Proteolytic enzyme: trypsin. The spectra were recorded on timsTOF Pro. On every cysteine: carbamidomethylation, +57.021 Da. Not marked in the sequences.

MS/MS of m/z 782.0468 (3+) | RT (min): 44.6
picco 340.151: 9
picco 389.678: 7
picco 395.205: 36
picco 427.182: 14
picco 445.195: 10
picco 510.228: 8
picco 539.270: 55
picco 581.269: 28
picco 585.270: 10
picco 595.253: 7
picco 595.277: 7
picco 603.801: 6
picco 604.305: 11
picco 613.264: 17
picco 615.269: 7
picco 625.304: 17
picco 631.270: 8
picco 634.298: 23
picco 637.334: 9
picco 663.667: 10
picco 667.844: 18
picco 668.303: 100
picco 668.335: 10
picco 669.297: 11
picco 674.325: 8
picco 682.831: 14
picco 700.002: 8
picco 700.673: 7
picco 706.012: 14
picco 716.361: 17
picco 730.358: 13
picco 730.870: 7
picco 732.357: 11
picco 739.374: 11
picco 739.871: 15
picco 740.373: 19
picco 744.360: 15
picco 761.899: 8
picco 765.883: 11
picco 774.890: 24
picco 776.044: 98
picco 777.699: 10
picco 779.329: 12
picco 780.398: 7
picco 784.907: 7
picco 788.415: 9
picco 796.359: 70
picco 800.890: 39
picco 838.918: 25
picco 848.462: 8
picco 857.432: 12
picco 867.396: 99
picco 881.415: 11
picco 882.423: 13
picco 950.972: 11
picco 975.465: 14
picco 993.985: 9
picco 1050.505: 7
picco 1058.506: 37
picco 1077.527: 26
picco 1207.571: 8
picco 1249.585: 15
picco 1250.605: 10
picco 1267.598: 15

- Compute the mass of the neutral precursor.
  The m/z less the proton mass (1.00728), all multiplied by 3, is 2343.119 Da.

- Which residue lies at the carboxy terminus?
  R, that is, arginine.

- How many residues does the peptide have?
  It has 20 residues.

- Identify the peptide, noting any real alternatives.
  EVESWIHEKEPIAQSADYGR 99%

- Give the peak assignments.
  340.15 = b3-H2O, 389.68 = y7-H2O 2+, 395.21 = y3, 427.18 = b4-H2O, 445.20 = b4, 510.23 = y4, 539.27 = y10 2+, 581.27 = y5, 595.28 = y11-NH3 2+, 603.80 = y11 2+, 613.26 = b5-H2O, 625.30 = b10-H2O 2+, 631.27 = b5, 634.30 = b10 2+, 667.84 = y12 2+, 668.30 = y6, 674.33 = b11-NH3 2+, 682.83 = b11 2+, 706.01 = y18 3+, 716.36 = a6, 730.36 = b12-H2O 2+, 730.87 = b12-NH3 2+, 732.36 = y13 2+, 739.37 = b12 2+, 739.87 = b12 2+ isotope, 740.37 = b12 2+ 2nd isotope, 744.36 = b6, 765.88 = b13-H2O 2+, 774.89 = b13 2+, 776.04 = parent-H2O 3+, 779.33 = y7-NH3, 796.36 = y7, 800.89 = y14 2+, 838.92 = b14 2+, 857.43 = y15 2+, 867.40 = y8, 881.42 = b7, 882.42 = b15 2+, 975.47 = b17 2+, 993.99 = y17 2+, 1058.51 = y18 2+, 1077.53 = y10, 1249.59 = b10-H2O, 1267.60 = b10